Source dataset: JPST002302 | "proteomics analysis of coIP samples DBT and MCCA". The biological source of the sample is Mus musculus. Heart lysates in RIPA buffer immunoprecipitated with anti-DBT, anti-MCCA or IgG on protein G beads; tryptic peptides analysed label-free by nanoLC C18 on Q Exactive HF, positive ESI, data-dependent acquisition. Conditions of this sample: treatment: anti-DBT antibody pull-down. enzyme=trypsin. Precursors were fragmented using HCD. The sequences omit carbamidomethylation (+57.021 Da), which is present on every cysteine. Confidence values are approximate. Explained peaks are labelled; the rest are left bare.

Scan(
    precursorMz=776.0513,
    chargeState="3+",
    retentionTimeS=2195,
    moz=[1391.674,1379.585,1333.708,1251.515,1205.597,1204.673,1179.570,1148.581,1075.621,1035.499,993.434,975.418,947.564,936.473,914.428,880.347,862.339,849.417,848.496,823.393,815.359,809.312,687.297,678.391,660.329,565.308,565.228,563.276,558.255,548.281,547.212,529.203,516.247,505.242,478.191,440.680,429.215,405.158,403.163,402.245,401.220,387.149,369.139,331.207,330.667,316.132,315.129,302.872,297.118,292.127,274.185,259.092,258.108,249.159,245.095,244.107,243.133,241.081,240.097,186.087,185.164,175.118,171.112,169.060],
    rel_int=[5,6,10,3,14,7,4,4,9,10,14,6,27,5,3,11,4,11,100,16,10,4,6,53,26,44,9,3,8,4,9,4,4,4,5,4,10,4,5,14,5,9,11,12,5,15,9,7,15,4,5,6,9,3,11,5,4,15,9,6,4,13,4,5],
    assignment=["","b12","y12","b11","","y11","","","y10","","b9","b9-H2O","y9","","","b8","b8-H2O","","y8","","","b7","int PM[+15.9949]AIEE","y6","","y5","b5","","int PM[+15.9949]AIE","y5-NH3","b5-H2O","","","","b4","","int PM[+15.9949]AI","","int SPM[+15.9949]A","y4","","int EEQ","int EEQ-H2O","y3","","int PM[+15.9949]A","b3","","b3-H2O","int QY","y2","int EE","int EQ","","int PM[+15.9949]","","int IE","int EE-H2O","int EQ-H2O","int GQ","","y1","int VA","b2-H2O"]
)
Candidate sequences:
1. Q[+0.9840]GQYSPM[+15.9949]AIEEQVAVIYAGVR: 70%
2. QGQ[+0.9840]YSPM[+15.9949]AIEEQVAVIYAGVR: 25%
Too few site-determining ions to place the modification firmly.
Protein match: ATP synthase F(1) complex subunit alpha, mitochondrial (Atp5f1a, Q03265)
Location: 473-493